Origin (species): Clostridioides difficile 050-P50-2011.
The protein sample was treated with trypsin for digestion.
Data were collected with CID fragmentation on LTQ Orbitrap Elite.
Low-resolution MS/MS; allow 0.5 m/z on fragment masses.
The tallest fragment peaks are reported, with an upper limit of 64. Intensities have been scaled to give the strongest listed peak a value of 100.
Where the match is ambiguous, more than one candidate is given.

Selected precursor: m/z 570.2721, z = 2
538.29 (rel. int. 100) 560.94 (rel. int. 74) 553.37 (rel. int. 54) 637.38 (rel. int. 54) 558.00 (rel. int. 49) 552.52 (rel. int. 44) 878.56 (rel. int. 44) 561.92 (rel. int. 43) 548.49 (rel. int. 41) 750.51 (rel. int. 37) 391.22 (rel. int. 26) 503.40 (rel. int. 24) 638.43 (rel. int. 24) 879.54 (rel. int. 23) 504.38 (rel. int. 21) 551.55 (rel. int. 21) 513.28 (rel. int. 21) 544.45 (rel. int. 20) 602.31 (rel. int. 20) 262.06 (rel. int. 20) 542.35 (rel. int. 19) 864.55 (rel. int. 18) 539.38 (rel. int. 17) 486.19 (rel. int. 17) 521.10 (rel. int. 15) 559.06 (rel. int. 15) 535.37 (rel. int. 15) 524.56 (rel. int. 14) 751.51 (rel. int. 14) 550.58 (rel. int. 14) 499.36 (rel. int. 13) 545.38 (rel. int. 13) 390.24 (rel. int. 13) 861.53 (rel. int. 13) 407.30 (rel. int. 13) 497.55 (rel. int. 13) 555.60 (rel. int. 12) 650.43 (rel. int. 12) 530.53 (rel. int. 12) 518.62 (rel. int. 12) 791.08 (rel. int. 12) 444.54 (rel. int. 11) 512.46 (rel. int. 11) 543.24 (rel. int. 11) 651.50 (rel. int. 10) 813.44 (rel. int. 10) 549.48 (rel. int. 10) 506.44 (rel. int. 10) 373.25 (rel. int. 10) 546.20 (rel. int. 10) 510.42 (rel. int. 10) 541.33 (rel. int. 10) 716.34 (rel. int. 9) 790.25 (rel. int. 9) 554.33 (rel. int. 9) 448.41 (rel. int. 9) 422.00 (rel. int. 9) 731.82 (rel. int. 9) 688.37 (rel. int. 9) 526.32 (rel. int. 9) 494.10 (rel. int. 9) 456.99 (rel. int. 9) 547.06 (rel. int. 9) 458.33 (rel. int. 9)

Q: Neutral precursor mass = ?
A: Subtract 1.00728 from the m/z and multiply the result by 2: 1138.530 Da.

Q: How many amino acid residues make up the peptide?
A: A total of 9 residues.

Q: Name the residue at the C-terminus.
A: Lysine, symbol K.

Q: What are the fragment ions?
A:
391.22	y3 +DEK
538.29	y4 +F
637.38	y5 +V
750.51	y6 +I
878.56	y7 +Q
513.28	y8++ +M[Oxidation]
262.06	b2 +NM[Oxidation]
390.24	b3 +Q
602.31	b5 +IV
861.53	y7-NH3
373.25	y3-H2O or b3-NH3
560.94	prec-H2O++
539.38	y4 isotope
638.43	y5 isotope
751.51	y6 isotope
879.54	y7 isotope

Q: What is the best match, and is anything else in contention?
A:
  NM[Oxidation]QIVFDEK - 99%

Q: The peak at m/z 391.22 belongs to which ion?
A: For m/z 391.22, the assignment is y3: the last 3 residues (DEK), charge 1+.

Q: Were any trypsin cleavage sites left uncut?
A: No missed sites.